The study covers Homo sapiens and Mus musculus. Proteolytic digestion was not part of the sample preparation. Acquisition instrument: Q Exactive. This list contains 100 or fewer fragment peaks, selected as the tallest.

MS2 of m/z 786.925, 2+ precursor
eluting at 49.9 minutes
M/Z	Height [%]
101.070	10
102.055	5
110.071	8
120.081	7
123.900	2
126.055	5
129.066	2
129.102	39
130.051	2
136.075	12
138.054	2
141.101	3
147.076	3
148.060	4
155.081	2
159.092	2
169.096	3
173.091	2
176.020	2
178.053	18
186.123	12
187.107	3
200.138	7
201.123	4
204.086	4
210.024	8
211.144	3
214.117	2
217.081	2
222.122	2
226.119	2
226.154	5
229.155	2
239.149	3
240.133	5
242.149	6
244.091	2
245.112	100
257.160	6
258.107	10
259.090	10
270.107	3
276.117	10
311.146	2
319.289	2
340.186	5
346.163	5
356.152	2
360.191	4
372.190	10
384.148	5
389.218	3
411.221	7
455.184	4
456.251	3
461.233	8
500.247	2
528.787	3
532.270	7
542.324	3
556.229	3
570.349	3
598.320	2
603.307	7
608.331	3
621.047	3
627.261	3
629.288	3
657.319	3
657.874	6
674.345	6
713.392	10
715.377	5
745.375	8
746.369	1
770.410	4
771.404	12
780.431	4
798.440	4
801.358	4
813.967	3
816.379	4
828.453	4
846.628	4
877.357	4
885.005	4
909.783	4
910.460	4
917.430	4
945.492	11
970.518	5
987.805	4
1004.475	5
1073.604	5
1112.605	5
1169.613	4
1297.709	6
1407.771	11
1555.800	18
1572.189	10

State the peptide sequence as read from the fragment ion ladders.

The precursor sits at m/z 786.925 with charge 2+, so the neutral mass is 1571.835 Da.

y-ion ladder, read starting at the C-terminus, from H2O plus a proton (19.018):
y1 148.060: +129.042 = E
y2 276.117: +128.057 = Q
y4 461.233: +185.116 = a gap, perhaps G + K
y5 532.270: +71.037 = A
y6 603.307: +71.037 = A
y7 674.345: +71.038 = A
y8 745.375: +71.030 = A
y10 945.492: +200.117 = a gap, perhaps L/I + S, or T + V
y11 1073.604: +128.112 = K
From the last y ion to the whole peptide (MH+): 499.24 = residues left unassigned

From a start of one proton (1.007), the b ions read from the N-terminal end:
b? 372.190: +371.183 = residues left unassigned
b? 500.247: +128.057 = Q
b? 715.377: +215.130 = a gap, perhaps K + S
b? 828.453: +113.076 = L/I
b? 970.518: +142.065 = tentatively A + A
b? 1112.605: +142.087 = tentatively A + A
b? 1169.613: +57.008 = G
b? 1297.709: +128.096 = K
From the final b ion to the full peptide (MH+, water subtracted): 257.12 = a gap, perhaps A + W, or E + K

b 715.377 plus y 945.492 differs from the neutral mass plus two protons by 87.02 = S

Together the steps give [371.183 Da]QKSLAAAAGKQE, with each open stretch written as its mass. L is written for L/I.

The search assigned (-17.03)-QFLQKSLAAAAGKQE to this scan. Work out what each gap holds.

The gap of 371.183 is (-17.03)-QFL, calculated 371.185.
Its calculated mass is 1571.831 Da, and the precursor gives 1571.835.

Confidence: very high, 99%
Explained peaks:
101.070 → immonium Q
102.055 → immonium E
120.081 → immonium F
130.051 → y1-H2O
148.060 → y1
214.117 → internal AAA
257.160 → internal AGK
258.107 → y2-H2O
259.090 → y2-NH3
276.117 → y2
372.190 → b3
389.218 → internal FLQ
461.233 → y4
500.247 → b4
528.787 → y11-NH3(2+)
532.270 → y5
603.307 → y6
657.319 → y7-NH3
657.874 → y13(2+)
674.345 → y7
713.392 → b14(2+)
715.377 → b6
745.375 → y8
828.453 → b7
945.492 → y10
970.518 → b9
1073.604 → y11
1112.605 → b11
1169.613 → b12
1297.709 → b13
1407.771 → b14-H2O